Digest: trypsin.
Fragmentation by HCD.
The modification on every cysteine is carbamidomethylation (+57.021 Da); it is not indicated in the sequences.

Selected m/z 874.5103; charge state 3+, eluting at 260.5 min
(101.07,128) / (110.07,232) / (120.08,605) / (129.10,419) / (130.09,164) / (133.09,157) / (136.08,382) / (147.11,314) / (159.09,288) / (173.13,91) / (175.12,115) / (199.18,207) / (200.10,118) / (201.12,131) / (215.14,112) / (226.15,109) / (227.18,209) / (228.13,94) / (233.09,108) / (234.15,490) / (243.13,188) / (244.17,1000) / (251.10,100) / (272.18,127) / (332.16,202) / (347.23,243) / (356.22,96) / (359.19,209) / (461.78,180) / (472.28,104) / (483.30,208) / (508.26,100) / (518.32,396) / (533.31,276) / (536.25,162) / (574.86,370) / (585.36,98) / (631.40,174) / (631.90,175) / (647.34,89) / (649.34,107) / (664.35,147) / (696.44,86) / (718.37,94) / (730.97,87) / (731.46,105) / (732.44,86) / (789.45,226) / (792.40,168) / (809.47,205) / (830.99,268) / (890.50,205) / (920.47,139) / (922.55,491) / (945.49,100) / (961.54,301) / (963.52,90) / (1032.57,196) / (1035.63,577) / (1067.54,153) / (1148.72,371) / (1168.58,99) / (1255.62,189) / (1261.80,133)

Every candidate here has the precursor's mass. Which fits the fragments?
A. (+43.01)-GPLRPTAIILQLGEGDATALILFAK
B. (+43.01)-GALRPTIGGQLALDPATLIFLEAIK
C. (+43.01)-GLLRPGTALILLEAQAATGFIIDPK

Candidate C. Matched b and y ions per candidate: 1 for A, 2 for B and 20 for C.

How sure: very strong, 99%
Annotation: 147.11 [y1] | 244.17 [y2] | 359.19 [y3] | 472.28 [y4] | 585.36 [y5] | 789.45 [y7] | 890.50 [y8] | 961.54 [y9] | 1032.57 [y10] | 483.30 [b4] | 809.47 [b8] | 922.55 [b9] | 461.78 [b9^2+] | 1035.63 [b10] | 518.32 [b10^2+] | 1148.72 [b11] | 574.86 [b11^2+] | 1261.80 [b12] | 631.40 [b12^2+] | 830.99 [b16^2+] | 129.10 [y1-18] | 130.09 [y1-17] | 226.15 [y2-18] | 199.18 [int(LL-28)] | 200.10 [int(AQ)] | 215.14 [int(LE-28)] | 227.18 [int(LL)] | 243.13 [int(LE)] | 356.22 [int(LLE)] | 101.07 [imm. Q] | 120.08 [imm. F] | 631.90 [b12^2+ isotope]